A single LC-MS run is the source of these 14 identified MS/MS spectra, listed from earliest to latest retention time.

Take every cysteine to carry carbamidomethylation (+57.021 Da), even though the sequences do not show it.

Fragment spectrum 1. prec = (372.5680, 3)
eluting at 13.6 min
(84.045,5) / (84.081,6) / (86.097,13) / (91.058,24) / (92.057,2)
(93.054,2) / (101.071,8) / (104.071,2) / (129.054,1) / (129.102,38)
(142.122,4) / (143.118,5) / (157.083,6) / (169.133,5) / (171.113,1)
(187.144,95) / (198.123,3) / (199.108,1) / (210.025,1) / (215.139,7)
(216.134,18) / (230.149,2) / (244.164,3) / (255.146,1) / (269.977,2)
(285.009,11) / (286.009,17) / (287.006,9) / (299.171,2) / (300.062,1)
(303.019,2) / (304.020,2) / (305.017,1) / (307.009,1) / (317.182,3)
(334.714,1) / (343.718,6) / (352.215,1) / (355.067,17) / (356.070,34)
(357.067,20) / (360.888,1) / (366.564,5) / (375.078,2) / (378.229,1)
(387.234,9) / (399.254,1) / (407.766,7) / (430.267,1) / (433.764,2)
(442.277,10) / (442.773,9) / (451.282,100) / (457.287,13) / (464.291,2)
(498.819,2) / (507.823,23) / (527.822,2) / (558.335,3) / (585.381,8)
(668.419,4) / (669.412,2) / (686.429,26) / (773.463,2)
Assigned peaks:
ion	m/z
immonium K-NH3	84.081
immonium L/I	86.097
y1-H2O	129.102
a2	187.144
SK-H2O internal	198.123
b2	215.139
SK internal	216.134
KT internal	230.149
y2	244.164
SKT-H2O internal	299.171
SKT internal	317.182
y6-H2O²⁺	334.714
y6²⁺	343.718
prec-H2O³⁺	366.564
y7-NH3²⁺	399.254
y7²⁺	407.766
b4	430.267
y8-H2O²⁺	442.277
y8-NH3²⁺	442.773
y8²⁺	451.282
y4	457.287
y9-H2O²⁺	498.819
y9²⁺	507.823
y5	585.381
y6-H2O	668.419
y6	686.429
Possible peptides:
- TISKTKGRPK | high
Elemental formula: C48H90N16O14
Intensity explained: 66%
Bond coverage: 7 of 9
Measured neutral mass: 1114.682 Da
Order not fixed by the main ion series: G7-R8, P9-K10

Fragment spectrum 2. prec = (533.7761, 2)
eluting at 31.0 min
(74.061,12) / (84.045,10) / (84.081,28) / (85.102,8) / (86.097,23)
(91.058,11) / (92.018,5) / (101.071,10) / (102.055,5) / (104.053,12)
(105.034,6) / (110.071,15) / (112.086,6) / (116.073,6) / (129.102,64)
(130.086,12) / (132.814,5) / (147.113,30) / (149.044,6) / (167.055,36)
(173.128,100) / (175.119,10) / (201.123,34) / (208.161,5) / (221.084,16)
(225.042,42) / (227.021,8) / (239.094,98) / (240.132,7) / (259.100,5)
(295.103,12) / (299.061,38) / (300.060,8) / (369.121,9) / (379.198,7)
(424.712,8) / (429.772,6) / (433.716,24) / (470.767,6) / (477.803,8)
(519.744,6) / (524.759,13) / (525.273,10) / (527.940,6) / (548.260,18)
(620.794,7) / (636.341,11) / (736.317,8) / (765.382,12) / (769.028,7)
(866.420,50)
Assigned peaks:
ion	m/z
immonium T	74.061
immonium E-H2O	84.045
immonium K-NH3	84.081
immonium L/I	86.097
immonium E	102.055
immonium M	104.053
y1-H2O	129.102
y1-NH3	130.086
y1	147.113
a2	173.128
b2	201.123
y3	379.198
y7-H2O²⁺	424.712
y7²⁺	433.716
prec-NH3²⁺	525.273
y5	636.341
y6	765.382
y7	866.420
Possible peptides:
- SLTEEKTMK | high
Elemental formula: C44H79N11O17S
Intensity explained: 50%
Bond coverage: 5 of 8
Measured neutral mass: 1065.538 Da
Order not fixed by the main ion series: S1-L2, E5-K6, T7-M8

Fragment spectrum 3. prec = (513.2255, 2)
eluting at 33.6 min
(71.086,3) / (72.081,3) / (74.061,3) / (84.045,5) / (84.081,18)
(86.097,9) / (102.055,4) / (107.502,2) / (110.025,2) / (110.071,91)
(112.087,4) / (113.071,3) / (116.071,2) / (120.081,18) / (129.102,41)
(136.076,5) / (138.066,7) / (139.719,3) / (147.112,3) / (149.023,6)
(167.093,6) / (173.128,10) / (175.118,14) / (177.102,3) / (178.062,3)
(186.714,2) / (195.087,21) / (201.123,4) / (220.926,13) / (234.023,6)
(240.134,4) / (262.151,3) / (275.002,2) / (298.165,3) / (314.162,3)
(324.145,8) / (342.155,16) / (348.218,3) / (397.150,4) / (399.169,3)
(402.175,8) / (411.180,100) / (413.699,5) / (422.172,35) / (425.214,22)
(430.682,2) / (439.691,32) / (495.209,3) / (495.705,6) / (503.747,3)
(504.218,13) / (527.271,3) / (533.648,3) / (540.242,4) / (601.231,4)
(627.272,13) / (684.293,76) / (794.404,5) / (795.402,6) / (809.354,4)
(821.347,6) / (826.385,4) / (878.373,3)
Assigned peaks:
ion	m/z
immonium H	110.071
immonium R-NH3	112.087
immonium F	120.081
immonium Y	136.076
GH-CO internal	167.093
y1	175.118
a2	177.102
GH internal	195.087
y2	262.151
a3	314.162
b3-H2O	324.145
b3	342.155
y7-H2O²⁺	402.175
y7²⁺	411.180
y3	425.214
y8-H2O²⁺	430.682
y8²⁺	439.691
prec-H2O²⁺	504.218
y4	540.242
b6	601.231
y5	627.272
y6	684.293
y7	821.347
y8	878.373
Possible peptides:
- FGHGSDYSR | high
Elemental formula: C44H60N14O15
Intensity explained: 66%
Bond coverage: 8 of 8
Source protein: SAFB-like transcription modulator (SLTM, Q9NWH9)
Measured neutral mass: 1024.436 Da
Order not fixed by the main ion series: none

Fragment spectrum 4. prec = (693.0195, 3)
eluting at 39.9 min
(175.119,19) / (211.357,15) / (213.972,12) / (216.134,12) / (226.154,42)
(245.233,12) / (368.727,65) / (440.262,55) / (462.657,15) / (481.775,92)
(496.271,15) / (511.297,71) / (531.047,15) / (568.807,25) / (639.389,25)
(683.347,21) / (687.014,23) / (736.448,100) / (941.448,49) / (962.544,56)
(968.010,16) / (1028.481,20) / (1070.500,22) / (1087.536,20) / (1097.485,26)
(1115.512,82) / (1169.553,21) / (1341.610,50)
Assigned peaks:
ion	m/z
y1	175.119
PK internal	226.154
y7²⁺	368.727
y4	440.262
y9²⁺	481.775
y5	511.297
y11²⁺	568.807
y6	639.389
prec-H2O³⁺	687.014
y7	736.448
b10	941.448
y9	962.544
b11	1028.481
b12	1115.512
b14	1341.610
Possible peptides:
- AAPRAQSGSDSSPEPKAPAPR | fairly high
Elemental formula: C86H141N29O31
Intensity explained: 78%
Bond coverage: 8 of 20
Source protein: Serine/arginine repetitive matrix protein 2 (SRRM2, Q9UQ35)
Measured neutral mass: 2076.037 Da
Order not fixed by the main ion series: A1-D10, P13-E14, P18-P20

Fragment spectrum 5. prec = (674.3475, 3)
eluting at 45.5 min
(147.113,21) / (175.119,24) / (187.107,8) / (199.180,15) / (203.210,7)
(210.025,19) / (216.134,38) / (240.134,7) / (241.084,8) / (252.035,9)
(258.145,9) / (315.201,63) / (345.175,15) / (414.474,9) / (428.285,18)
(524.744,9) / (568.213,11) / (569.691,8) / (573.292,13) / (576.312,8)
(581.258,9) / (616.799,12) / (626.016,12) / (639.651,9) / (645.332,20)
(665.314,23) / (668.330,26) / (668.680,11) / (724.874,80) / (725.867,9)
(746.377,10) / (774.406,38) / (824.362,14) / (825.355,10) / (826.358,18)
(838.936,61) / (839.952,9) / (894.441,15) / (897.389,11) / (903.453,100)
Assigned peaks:
ion	m/z
y1	175.119
b2	216.134
KE-H2O internal	240.134
KE internal	258.145
b3	345.175
b5	573.292
y17³⁺	645.332
prec-NH3³⁺	668.680
y13²⁺	724.874
y14²⁺	774.406
y15²⁺	838.936
y16-H2O²⁺	894.441
y16²⁺	903.453
Possible peptides:
- SKEEVGINTETSSAERKR | fairly high
Elemental formula: C81H141N27O33
Intensity explained: 53%
Bond coverage: 6 of 17
Source protein: Bifunctional 3'-5' exonuclease/ATP-dependent helicase WRN (WRN, Q14191)
Measured neutral mass: 2020.021 Da
Order not fixed by the main ion series: G6-K17

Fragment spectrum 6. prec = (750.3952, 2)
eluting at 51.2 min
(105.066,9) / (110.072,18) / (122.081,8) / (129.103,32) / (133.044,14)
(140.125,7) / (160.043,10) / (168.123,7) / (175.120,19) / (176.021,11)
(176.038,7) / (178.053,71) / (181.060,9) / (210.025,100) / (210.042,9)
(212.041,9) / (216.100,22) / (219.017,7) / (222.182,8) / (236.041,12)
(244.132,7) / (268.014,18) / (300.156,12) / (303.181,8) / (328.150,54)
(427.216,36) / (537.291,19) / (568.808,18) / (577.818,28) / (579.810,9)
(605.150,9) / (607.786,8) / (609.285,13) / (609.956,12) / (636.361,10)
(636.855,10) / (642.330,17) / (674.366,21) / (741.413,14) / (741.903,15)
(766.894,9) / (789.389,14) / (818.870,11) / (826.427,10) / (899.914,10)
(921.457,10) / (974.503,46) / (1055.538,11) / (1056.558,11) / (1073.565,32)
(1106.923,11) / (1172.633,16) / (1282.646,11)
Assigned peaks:
ion	m/z
y1	175.120
a3	300.156
y2	303.181
b3	328.150
b4	427.216
y10²⁺	537.291
y11-H2O²⁺	577.818
y12²⁺	636.361
y6	674.366
y7	789.389
b8	826.427
y9	974.503
y10-NH3	1056.558
y10	1073.565
y11	1172.633
Possible peptides:
- (ac)-ADVVVGKDKGGEQR | high
Elemental formula: C62H106N20O23
Intensity explained: 36%
Bond coverage: 8 of 13
Source protein: Chromatin accessibility complex protein 1 (CHRAC1, Q9NRG0)
Measured neutral mass: 1498.776 Da
Order not fixed by the main ion series: A1-D2, G6-K7, K9-E12

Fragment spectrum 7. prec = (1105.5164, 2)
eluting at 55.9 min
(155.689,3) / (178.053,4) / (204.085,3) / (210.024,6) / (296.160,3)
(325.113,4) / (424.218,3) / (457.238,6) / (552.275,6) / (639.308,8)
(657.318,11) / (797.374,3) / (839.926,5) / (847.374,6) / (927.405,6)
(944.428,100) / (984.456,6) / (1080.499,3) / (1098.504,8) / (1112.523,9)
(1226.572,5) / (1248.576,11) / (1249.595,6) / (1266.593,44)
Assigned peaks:
ion	m/z
PPT internal	296.160
PPTQ internal	424.218
b5	457.238
PPTQQ internal	552.275
b7-H2O	639.308
b7	657.318
y8	847.374
y9-NH3	927.405
y9	944.428
b10	984.456
b11-H2O	1080.499
b11	1098.504
y11	1112.523
y12	1226.572
b13-H2O	1248.576
b13	1266.593
Possible peptides:
- EAKAGEAPTENPAPPTQQSSAE | fairly high
Elemental formula: C91H144N26O38
Intensity explained: 87%
Bond coverage: 6 of 21
Source protein: Y-box-binding protein 3 (YBX3, P16989)
Measured neutral mass: 2209.018 Da
Order not fixed by the main ion series: E1-G5, E6-A7, P8-E10, P12-A13, P15-E22

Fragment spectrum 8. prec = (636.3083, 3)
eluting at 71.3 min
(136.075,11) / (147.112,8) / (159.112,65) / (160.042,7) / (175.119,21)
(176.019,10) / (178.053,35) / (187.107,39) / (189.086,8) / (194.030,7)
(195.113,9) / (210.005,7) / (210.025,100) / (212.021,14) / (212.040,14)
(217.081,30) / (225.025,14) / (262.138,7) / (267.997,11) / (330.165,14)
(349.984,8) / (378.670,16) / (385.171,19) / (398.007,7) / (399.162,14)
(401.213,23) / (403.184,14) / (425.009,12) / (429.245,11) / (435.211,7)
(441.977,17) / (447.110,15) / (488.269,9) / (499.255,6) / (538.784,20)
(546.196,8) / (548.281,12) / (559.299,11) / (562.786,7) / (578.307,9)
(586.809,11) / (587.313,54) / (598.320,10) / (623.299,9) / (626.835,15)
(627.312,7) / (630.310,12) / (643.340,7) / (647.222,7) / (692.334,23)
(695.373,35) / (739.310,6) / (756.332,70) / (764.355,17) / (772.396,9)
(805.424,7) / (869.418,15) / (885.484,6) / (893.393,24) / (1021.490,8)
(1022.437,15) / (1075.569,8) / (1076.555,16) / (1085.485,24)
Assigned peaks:
ion	m/z
y1	175.119
y3	401.213
b8-NH3²⁺	499.255
y4	548.281
prec-H2O³⁺	630.310
b5	643.340
y12-NH3²⁺	739.310
y6	764.355
b6	772.396
b7	885.484
y7	893.393
y8	1022.437
Possible peptides:
- QRKTEELEEESFPER | fairly high
Elemental formula: C80H127N23O31
Intensity explained: 15%
Bond coverage: 8 of 14
Source protein: Thyroid hormone receptor-associated protein 3 (THRAP3, Q9Y2W1)
Measured neutral mass: 1905.903 Da
Order not fixed by the main ion series: Q1-E5, E10-S11, P13-E14

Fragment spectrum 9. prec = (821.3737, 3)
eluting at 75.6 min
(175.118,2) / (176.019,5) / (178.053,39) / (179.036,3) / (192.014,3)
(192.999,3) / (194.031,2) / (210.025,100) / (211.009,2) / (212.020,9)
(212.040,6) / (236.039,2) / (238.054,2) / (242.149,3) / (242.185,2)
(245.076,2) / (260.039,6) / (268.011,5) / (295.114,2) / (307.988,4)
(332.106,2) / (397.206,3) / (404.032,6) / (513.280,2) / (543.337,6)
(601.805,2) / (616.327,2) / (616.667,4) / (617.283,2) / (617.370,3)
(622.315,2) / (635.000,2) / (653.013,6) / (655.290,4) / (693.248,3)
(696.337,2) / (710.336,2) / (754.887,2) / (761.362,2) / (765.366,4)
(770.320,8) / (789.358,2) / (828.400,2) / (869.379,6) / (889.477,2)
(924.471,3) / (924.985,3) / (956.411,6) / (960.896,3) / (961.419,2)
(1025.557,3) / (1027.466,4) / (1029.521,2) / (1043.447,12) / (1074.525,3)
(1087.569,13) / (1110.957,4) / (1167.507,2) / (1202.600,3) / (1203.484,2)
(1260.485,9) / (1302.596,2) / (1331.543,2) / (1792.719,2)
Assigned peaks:
ion	m/z
b2	242.185
SED internal	332.106
y3	397.206
b5	543.337
b11²⁺	601.805
y5	655.290
b13²⁺	710.336
y6	770.320
y7	869.379
y8	956.411
y9	1043.447
y20²⁺	1110.957
y21²⁺	1167.507
b11	1202.600
y10	1203.484
y11	1260.485
y12	1331.543
Possible peptides:
- KLMGIKSEDEAGCSSVDEESYK | high
Elemental formula: C101H164N26O41S2
Intensity explained: 21%
Bond coverage: 12 of 21
Measured neutral mass: 2461.099 Da
Order not fixed by the main ion series: M3-I5, K6-E10, S20-K22

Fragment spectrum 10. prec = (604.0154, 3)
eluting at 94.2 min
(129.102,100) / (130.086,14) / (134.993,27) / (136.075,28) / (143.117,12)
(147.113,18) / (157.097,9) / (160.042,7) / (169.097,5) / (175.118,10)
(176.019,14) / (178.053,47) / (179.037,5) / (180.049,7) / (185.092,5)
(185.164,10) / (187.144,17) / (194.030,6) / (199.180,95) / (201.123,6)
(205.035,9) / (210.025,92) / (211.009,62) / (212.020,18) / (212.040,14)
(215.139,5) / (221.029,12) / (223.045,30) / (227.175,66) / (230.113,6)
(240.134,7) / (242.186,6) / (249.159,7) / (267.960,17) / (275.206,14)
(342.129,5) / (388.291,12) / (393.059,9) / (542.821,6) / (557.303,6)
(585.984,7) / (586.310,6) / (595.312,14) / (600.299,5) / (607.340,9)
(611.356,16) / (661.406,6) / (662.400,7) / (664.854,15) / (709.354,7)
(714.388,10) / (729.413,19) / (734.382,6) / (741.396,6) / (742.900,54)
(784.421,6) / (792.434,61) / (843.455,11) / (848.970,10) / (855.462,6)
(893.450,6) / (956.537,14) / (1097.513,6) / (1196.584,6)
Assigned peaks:
ion	m/z
y1-H2O	129.102
y1-NH3	130.086
y1	147.113
a2	199.180
b2	227.175
y2	275.206
PED internal	342.129
y3	388.291
y9²⁺	542.821
y10²⁺	607.340
y11²⁺	664.854
y12²⁺	714.388
y6	729.413
y13-NH3²⁺	734.382
y13²⁺	742.900
y14²⁺	792.434
y7	843.455
y15²⁺	848.970
y8	956.537
Possible peptides:
- LLVGVDEKLNPEDIKK | high
Elemental formula: C81H140N20O26
Intensity explained: 46%
Bond coverage: 13 of 15
Source protein: ATP-citrate synthase (ACLY, P53396)
Measured neutral mass: 1809.024 Da
Order not fixed by the main ion series: P11-D13

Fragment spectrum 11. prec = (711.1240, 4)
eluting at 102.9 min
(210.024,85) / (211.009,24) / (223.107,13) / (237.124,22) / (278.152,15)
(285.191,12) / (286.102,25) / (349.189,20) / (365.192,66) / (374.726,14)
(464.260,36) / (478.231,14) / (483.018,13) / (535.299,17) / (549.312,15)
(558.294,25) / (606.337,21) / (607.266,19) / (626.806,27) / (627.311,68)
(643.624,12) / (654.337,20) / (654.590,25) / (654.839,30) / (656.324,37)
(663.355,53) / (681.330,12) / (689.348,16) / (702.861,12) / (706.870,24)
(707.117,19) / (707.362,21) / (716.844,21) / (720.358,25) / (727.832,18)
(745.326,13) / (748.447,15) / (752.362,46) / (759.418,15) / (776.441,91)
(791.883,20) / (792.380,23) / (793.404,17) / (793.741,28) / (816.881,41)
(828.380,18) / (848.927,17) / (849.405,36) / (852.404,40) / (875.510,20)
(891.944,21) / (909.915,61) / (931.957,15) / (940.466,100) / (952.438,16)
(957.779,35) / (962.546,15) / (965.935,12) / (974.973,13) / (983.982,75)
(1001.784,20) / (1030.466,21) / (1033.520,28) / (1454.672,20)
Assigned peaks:
ion	m/z
y2	278.152
y3	349.189
b3	365.192
b4	464.260
y4	478.231
b5	535.299
b6	606.337
y5	607.266
y11²⁺	626.806
y17³⁺	627.311
y25⁴⁺	654.337
y25⁴⁺ iso1	654.590
y25⁴⁺ iso2	654.839
y18³⁺	656.324
b7	663.355
y19³⁺	689.348
prec-NH3⁴⁺	706.870
prec-NH3⁴⁺ iso1	707.117
prec-NH3⁴⁺ iso2	707.362
y6	720.358
y13²⁺	727.832
a8	748.447
b8-NH3	759.418
b8	776.441
y14²⁺	791.883
y14²⁺ iso1	792.380
y23³⁺	793.404
y23³⁺ iso1	793.741
y7	849.405
b9	875.510
y16²⁺	891.944
y17-NH3²⁺	931.957
y17²⁺	940.466
b10	962.546
y18-H2O²⁺	974.973
y18²⁺	983.982
y19²⁺	1033.520
y13	1454.672
Possible peptides:
- LNHVAAGLVSPSLKSDTSSKEIEEAMK | high
Elemental formula: C121H205N33O43S
Intensity explained: 64%
Bond coverage: 19 of 26
Measured neutral mass: 2840.467 Da
Order not fixed by the main ion series: L1-N2, S12-L13, S15-D16, T17-K20, M26-K27

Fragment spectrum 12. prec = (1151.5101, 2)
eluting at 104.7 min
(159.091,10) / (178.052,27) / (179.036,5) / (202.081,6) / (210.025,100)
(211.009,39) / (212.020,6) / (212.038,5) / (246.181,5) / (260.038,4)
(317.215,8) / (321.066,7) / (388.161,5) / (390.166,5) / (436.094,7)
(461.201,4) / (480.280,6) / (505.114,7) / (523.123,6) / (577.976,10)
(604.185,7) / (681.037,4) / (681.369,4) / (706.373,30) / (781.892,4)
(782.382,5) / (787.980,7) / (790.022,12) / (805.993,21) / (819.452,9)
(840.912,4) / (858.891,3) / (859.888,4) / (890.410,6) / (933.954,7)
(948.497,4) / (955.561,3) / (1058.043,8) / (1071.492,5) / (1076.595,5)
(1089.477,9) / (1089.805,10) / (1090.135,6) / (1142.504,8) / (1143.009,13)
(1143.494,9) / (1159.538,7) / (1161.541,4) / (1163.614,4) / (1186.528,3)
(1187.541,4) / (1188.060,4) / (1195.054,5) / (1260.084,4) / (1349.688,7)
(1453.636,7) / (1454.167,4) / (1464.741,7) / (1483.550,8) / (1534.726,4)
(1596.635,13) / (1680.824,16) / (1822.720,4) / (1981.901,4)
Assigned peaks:
ion	m/z
y2	246.181
y3	317.215
b2	321.066
PEY internal	390.166
b3	436.094
PEYA internal	461.201
y4	480.280
b4-H2O	505.114
b4	523.123
b5-H2O	604.185
y6	706.373
y7	819.452
y14²⁺	840.912
y16²⁺	933.954
y8	948.497
y18²⁺	1071.492
y9	1076.595
prec-H2O²⁺	1142.504
prec-NH3²⁺	1143.009
y11	1349.688
y12	1464.741
b12	1483.550
b13	1596.635
y14	1680.824
b15	1822.720
Possible peptides:
- CCDSVSEDCIKELPEYAVK | high
Elemental formula: C95H152N24O36S3
Intensity explained: 35%
Bond coverage: 14 of 18
Source protein: Vitamin D-binding protein (GC, Q3MHN5)
Measured neutral mass: 2301.006 Da
Order not fixed by the main ion series: S6-E7, C9-I10, P14-E15, V18-K19

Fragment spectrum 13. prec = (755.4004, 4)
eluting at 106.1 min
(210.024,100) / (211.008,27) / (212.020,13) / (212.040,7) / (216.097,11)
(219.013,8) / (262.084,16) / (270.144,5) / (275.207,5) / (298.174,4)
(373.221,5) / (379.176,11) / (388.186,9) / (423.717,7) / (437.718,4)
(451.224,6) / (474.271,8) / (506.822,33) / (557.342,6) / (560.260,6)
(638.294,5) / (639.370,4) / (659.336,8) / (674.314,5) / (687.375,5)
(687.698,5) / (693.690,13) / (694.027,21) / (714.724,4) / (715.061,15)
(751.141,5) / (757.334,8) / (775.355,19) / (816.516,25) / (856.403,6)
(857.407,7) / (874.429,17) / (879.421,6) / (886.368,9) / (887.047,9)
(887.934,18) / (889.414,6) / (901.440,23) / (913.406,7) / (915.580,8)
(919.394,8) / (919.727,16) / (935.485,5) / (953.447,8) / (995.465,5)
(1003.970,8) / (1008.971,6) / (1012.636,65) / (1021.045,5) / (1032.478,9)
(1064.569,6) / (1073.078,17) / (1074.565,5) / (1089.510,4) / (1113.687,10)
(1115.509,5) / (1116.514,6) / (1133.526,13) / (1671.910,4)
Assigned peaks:
ion	m/z
b2	216.097
y2	275.207
TVP internal	298.174
PFK internal	373.221
b7-H2O²⁺	379.176
b7²⁺	388.186
b8²⁺	437.718
PFKT internal	474.271
y9²⁺	506.822
y10²⁺	557.342
b5	560.260
PVTIDL internal	639.370
b6	674.314
prec-NH3⁴⁺	751.141
b7-H2O	757.334
b7	775.355
y7	816.516
b8-H2O	856.403
b8-NH3	857.407
b8	874.429
b16-NH3²⁺	879.421
b16²⁺	887.934
y8	915.580
b17²⁺	953.447
b18-NH3²⁺	995.465
b18²⁺	1003.970
y9	1012.636
y19-NH3²⁺	1064.569
y19²⁺	1073.078
y10	1113.687
y15	1671.910
Possible peptides:
- SQKTDNTVPFKTPSNEMTPVTIDLVKK | fairly high
Elemental formula: C132H220N34O44S
Intensity explained: 47%
Bond coverage: 12 of 26
Source protein: PAX3- and PAX7-binding protein 1 (PAXBP1, Q9Y5B6)
Measured neutral mass: 3017.572 Da
Order not fixed by the main ion series: S1-Q2, K3-D5, P9-T12, P13-E16, T21-V25

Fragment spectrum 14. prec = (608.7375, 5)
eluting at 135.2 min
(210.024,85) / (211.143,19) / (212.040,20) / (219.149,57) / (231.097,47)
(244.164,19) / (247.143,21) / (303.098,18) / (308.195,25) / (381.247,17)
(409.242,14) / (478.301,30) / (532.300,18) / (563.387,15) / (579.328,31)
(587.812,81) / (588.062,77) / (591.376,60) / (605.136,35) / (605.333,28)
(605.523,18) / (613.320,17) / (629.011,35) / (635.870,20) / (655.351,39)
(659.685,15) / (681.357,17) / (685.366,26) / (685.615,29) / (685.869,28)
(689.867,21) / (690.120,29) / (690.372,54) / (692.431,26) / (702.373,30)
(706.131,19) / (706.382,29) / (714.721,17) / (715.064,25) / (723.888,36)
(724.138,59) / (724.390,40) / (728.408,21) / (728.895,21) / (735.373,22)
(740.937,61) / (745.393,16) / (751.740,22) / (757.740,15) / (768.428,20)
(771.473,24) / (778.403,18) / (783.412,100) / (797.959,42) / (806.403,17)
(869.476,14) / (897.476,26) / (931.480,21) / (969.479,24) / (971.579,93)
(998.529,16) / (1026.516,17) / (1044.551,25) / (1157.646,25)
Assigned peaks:
ion	m/z
LPP internal	308.195
b4	381.247
PPLT internal	409.242
b5	478.301
a6	563.387
b6	591.376
prec-H2O⁵⁺	605.136
prec-NH3⁵⁺	605.333
b7	692.431
y6	735.373
b8-H2O	771.473
y20³⁺	783.412
y7	806.403
y8	969.479
Possible peptides:
- LGLPPLTPEQQEALQKAKKYAMEQSIK | fairly high
Elemental formula: C136H227N35O41S
Intensity explained: 22%
Bond coverage: 7 of 26
Measured neutral mass: 3038.651 Da
Order not fixed by the main ion series: L1-P4, P8-K19, M22-K27

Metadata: Organisms in this study: Homo sapiens and Mus musculus. The digesting enzyme was trypsin. Instrument | Q Exactive.